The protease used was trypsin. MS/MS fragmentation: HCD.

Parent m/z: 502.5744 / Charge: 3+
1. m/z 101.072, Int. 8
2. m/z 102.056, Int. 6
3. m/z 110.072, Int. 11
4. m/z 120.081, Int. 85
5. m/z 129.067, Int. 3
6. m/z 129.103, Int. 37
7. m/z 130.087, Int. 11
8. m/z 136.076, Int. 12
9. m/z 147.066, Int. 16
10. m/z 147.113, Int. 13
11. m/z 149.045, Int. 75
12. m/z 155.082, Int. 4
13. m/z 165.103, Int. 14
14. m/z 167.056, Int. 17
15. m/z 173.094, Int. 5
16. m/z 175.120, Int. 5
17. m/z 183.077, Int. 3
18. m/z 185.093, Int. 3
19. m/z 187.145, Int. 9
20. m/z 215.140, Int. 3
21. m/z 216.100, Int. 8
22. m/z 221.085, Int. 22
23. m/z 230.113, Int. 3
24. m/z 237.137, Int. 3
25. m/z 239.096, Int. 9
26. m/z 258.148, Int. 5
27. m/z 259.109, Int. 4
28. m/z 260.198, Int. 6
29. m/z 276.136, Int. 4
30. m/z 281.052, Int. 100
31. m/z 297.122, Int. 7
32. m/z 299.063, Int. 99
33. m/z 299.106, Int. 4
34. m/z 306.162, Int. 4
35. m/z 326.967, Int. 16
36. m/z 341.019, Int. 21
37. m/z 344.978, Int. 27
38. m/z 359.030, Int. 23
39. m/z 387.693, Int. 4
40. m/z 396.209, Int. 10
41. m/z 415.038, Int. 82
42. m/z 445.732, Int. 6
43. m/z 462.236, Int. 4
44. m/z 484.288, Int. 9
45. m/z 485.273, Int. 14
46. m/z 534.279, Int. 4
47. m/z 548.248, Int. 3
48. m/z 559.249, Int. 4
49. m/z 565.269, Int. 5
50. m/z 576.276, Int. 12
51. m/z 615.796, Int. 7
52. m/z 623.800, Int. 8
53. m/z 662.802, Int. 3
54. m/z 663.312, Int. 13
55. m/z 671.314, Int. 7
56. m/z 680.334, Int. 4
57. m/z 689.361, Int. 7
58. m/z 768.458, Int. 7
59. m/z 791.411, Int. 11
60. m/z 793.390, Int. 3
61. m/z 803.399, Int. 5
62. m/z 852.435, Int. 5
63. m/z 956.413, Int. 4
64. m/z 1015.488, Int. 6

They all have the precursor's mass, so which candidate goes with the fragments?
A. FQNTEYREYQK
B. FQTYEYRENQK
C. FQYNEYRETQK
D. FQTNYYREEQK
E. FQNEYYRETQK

Which one? D, FQTNYYREEQK. b and y ions that find a matching peak: 4 for A, 5 for B, 3 for C, 7 for D and 3 for E.

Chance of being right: 0.99
Ions assigned:
imm. F: 120.081
y1-H2O+: 129.103
y1+: 147.113
imm. Y: 136.076
y1-NH3+: 130.087
imm. Q: 101.072
y5+: 689.361
y10-NH3++: 671.314
y9++: 615.796
imm. E: 102.056
y7+: 1015.488
y2-NH3+: 258.148
y6+: 852.435
y8++: 565.269
b2+: 276.136
b2-NH3+: 259.109